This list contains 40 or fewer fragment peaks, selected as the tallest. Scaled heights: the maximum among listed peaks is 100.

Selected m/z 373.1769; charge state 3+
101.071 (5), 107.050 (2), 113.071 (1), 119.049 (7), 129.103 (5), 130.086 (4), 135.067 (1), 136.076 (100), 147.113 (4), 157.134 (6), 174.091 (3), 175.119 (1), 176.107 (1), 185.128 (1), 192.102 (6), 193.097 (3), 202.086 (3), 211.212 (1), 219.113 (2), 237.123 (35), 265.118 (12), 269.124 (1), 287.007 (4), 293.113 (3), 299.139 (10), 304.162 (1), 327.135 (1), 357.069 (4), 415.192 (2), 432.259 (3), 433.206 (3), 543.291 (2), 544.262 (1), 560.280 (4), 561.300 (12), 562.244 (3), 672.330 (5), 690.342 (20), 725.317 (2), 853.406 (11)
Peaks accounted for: 147.11 y1 +K; 432.26 y3 +RE; 561.30 y4 +E; 690.34 y5 +E; 853.41 y6 +Y; 265.12 b2 +TY; 129.10 y1-18; 130.09 y1-17; 543.29 y4-18; 672.33 y5-18; 237.12 a2; 293.11 int(YE); 299.14 int(YY-28); 327.14 int(YY); 415.19 int(EER); 136.08 imm Y
Match: TYYEEREK (confidence 99%)
Chemical formula: C49H72N12O18; Calculated monoisotopic mass: 1116.5088 Da; Share of listed intensity explained: 77%; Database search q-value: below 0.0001; From protein: Glycine--tRNA ligase alpha subunit (glyQ, P54380); Position in protein: 274-281; Taxon: Bacillus subtilis; Order taken from the database: T1-Y2, R6-E7

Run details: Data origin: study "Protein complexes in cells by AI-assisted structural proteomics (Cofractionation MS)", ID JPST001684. Species of origin: Bacillus subtilis subsp. subtilis str. 168. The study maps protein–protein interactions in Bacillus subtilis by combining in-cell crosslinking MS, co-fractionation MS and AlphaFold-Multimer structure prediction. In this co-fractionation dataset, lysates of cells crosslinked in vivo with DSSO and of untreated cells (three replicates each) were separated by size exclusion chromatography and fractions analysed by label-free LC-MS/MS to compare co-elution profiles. Sample details: strain: 168. Peptides were produced with trypsin as the protease. The spectra were recorded on Q Exactive.